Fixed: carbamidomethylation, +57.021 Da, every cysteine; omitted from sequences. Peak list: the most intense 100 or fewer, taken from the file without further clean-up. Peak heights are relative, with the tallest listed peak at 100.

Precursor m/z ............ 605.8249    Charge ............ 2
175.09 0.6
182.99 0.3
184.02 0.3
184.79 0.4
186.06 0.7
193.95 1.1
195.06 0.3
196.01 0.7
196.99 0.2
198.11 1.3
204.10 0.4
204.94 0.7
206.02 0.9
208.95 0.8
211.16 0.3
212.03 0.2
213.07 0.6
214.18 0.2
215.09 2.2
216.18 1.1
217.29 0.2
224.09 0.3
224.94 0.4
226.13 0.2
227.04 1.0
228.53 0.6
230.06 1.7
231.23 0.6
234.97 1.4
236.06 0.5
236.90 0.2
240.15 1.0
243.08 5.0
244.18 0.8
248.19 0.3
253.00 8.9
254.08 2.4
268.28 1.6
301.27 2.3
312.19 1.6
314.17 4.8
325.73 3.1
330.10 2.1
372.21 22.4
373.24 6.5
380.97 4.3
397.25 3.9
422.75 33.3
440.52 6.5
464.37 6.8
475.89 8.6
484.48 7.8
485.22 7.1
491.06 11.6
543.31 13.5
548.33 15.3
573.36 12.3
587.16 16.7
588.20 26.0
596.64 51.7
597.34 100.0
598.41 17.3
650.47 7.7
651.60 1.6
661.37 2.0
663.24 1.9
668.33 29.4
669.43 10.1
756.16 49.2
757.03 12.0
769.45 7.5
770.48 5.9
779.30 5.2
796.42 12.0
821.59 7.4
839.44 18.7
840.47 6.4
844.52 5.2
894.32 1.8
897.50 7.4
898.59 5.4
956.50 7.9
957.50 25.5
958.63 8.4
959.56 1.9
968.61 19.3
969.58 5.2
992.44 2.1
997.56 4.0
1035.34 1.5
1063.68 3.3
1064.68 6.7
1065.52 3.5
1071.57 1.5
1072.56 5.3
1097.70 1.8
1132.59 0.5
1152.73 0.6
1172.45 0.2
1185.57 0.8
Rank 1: IEATQAPGAPQK
Probability: 0.99
Mods: none
Chemical formula: C52H87N15O18
Calculated mass: 1209.6354 Da
Matched intensity: 50%
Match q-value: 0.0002
Order not fixed by the main ion series: I1-E2, P7-A9, P10-Q11
Peaks accounted for:
m/z 372.21: y3
m/z 597.34: y6
m/z 668.33: y7
m/z 796.42: y8
m/z 897.50: y9
m/z 968.61: y10
m/z 243.08: b2
m/z 314.17: b3
m/z 543.31: b5
m/z 839.44: b9
m/z 1064.68: b11
m/z 475.89: y10-H2O^2+
m/z 397.25: b4-H2O
m/z 215.09: a2
m/z 596.64: parent-H2O^2+
m/z 373.24: y3 iso1
m/z 598.41: y6 iso1
m/z 669.43: y7 iso1
m/z 840.47: b9 iso1
m/z 898.59: y9 iso1
m/z 969.58: y10 iso1
m/z 1065.52: b11 iso1

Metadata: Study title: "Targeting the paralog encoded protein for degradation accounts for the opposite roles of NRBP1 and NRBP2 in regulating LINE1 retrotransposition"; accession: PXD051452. The biological source of the sample is Homo sapiens. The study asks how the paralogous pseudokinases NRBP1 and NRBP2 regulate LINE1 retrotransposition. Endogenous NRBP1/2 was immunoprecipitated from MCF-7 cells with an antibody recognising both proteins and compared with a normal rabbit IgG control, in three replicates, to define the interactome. Experimental condition: strain: MCF-7; material: cells; extract: immunoprecipitate, in-gel trypsin digest. Enzymatic digestion was performed using trypsin. Fragments were measured at unit resolution, so match them within 0.5 m/z.